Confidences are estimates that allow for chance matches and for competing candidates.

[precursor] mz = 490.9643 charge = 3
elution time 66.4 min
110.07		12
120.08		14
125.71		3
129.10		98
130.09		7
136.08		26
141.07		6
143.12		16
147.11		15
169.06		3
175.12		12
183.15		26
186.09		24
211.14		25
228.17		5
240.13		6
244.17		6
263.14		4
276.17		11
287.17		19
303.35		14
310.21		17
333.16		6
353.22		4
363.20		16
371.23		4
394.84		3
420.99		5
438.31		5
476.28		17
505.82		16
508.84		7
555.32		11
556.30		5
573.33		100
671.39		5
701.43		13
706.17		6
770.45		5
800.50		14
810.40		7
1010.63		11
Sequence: ANFKPIVKPLTSR (prob. 0.99)
Molecular formula: C68H115N19O17
Theoretical neutral mass: 1469.8718 Da
Measured neutral mass: 1469.871 Da
Ions assigned: 175.12 y1+ +R; 363.20 y3+ +TS; 476.28 y4+ +L; 573.33 y5+ +P; 287.17 y5++; 701.43 y6+ +K; 800.50 y7+ +V; 1010.63 y9+ +PI; 505.82 y9++; 186.09 b2+ +AN; 333.16 b3+ +F; 671.39 b6+ +KPI; 770.45 b7+ +V; 555.32 y5-H2O+; 556.30 y5-NH3+; 169.06 b2-NH3+; 183.15 PI-CO internal; 211.14 PI internal; 228.17 VK internal; 276.17 FK internal; 310.21 PIV internal; 438.31 KPIV internal; 120.08 Imm-F

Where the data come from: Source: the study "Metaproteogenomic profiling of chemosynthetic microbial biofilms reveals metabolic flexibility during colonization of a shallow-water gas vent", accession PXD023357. Conditions of this sample: organism: microbial mat metagenome (Epsilon- and Gammaproteobacteria); material: filamentous microbial biofilm; setting: shallow-water marine gas vent, about 3 m depth; extract: total protein, Laemmli buffer and urea, in-gel trypsin digest; method: label-free nanoLC-MS/MS, C18, Q Exactive HF, data-dependent acquisition. enzyme=trypsin.